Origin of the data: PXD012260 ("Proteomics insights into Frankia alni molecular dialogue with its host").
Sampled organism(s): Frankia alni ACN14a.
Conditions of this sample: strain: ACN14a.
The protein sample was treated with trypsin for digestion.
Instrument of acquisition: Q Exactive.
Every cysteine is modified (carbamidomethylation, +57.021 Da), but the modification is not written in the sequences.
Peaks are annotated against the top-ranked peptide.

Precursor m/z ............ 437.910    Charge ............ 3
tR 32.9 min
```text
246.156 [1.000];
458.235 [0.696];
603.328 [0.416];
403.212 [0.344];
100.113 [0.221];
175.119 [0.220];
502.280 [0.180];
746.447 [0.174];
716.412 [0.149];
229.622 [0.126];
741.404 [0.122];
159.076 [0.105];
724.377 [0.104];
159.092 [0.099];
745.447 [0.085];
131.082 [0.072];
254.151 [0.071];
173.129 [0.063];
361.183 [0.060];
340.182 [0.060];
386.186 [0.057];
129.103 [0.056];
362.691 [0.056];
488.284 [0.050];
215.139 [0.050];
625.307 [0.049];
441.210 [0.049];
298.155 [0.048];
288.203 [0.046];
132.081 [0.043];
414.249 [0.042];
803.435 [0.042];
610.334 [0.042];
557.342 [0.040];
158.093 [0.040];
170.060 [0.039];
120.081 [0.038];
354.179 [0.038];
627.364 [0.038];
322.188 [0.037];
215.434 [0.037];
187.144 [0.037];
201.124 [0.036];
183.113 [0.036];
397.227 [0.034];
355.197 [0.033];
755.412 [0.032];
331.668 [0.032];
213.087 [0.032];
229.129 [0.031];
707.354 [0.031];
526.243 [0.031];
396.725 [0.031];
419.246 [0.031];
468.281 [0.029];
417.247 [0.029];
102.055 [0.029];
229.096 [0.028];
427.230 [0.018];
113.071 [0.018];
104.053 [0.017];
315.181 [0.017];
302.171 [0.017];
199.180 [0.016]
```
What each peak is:
y1	175.119
y2	246.156
y3	361.183
y4	458.235
y4^2	229.622
b2	315.181
b2^2	158.093
b3	414.249
b5	627.364
b6	741.404
y2-NH3	229.129
y4-NH3	441.210
b2-NH3	298.155
b3-NH3	397.227
b5-NH3	610.334
b6-NH3	724.377
b6-NH3^2	362.691
int PD	213.087
int VVNN	427.230
imm(W)	159.092
Matches:
1. WKVVNNIPDAR [99%]
Modifications: none; Formula: C59H94N18O16; Explained intensity: 48%; Backbone bonds with an ion: 8 of 10; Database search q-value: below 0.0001; Organism: Frankia alni